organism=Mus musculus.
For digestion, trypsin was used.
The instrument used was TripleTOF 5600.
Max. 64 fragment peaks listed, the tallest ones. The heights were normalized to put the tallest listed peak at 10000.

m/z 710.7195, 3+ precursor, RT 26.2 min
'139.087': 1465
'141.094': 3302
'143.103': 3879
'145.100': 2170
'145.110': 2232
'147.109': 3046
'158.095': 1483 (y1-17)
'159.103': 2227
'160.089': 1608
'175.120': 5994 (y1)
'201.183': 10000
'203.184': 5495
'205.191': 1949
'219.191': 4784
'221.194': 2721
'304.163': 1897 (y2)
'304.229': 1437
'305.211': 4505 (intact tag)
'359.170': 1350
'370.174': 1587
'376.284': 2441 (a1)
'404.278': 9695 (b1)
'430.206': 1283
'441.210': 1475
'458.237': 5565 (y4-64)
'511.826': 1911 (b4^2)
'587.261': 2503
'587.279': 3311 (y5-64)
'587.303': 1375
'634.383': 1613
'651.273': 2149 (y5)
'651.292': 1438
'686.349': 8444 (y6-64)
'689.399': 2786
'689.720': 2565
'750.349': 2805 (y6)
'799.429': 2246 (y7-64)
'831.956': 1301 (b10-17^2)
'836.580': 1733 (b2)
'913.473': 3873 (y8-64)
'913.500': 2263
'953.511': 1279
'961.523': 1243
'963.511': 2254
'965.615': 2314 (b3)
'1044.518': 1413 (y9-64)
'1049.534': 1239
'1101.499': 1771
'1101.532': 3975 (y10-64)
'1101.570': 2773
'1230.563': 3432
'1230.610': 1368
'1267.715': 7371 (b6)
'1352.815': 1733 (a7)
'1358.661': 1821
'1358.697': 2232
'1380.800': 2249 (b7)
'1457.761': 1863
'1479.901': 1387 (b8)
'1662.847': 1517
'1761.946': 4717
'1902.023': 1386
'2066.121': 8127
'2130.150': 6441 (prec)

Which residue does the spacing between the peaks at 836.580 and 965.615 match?
The difference is 129.035, which corresponds to glutamate (E), residue mass 129.043.

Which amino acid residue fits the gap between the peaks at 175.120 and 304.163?
Subtraction gives 129.043, which matches the residue mass of glutamate (E) (129.043).

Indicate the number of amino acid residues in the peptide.
Residue count: 13.

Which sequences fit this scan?
[iTRAQ8plex]-VK[iTRAQ8plex]EGMNIVEAM[Oxidation]ER
Reliability: high